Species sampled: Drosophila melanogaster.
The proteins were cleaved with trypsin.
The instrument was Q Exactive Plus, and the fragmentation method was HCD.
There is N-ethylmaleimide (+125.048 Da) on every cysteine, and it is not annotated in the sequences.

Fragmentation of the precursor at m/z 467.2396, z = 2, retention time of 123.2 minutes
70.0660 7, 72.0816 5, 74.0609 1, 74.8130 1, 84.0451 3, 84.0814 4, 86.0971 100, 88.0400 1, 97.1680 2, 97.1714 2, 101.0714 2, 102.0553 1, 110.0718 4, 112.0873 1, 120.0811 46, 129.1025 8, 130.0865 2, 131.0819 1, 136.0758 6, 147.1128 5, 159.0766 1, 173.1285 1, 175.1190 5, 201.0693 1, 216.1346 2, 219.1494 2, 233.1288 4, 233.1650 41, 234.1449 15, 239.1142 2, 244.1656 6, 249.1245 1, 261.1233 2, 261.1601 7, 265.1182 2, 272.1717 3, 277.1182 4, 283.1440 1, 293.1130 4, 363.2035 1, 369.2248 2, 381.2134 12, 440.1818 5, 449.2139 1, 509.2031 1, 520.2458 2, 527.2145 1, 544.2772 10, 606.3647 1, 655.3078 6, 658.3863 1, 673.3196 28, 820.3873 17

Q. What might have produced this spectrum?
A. LFEYFSK
ID confidence: firm, 99%

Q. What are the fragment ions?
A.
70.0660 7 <none>, 72.0816 5 <none>, 74.0609 1 <none>, 74.8130 1 <none>, 84.0451 3 <imm. E-H2O>, 84.0814 4 <imm. K-NH3>, 86.0971 100 <imm. L/I>, 88.0400 1 <none>, 97.1680 2 <none>, 97.1714 2 <none>, 101.0714 2 <none>, 102.0553 1 <imm. E>, 110.0718 4 <none>, 112.0873 1 <none>, 120.0811 46 <imm. F>, 129.1025 8 <y1-H2O>, 130.0865 2 <y1-NH3>, 131.0819 1 <none>, 136.0758 6 <imm. Y>, 147.1128 5 <y1>, 159.0766 1 <none>, 173.1285 1 <none>, 175.1190 5 <none>, 201.0693 1 <none>, 216.1346 2 <y2-H2O>, 219.1494 2 <none>, 233.1288 4 <none>, 233.1650 41 <a2>, 234.1449 15 <y2>, 239.1142 2 <none>, 244.1656 6 <none>, 249.1245 1 <int FE-CO>, 261.1233 2 <none>, 261.1601 7 <b2>, 265.1182 2 <int EY-CO>, 272.1717 3 <none>, 277.1182 4 <int FE>, 283.1440 1 <none>, 293.1130 4 <int EY>, 363.2035 1 <y3-H2O>, 369.2248 2 <none>, 381.2134 12 <y3>, 440.1818 5 <int FEY>, 449.2139 1 <none>, 509.2031 1 <none>, 520.2458 2 <none>, 527.2145 1 <int EYFS>, 544.2772 10 <y4>, 606.3647 1 <none>, 655.3078 6 <y5-H2O>, 658.3863 1 <none>, 673.3196 28 <y5>, 820.3873 17 <y6>

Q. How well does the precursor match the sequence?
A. Calculated m/z: 467.2395; error: +0.3 ppm.

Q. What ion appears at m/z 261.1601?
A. The peak at m/z 261.1601 is assigned to b2, which represents the first 2 residues (LF), charge 1+.

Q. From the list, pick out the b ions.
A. b2.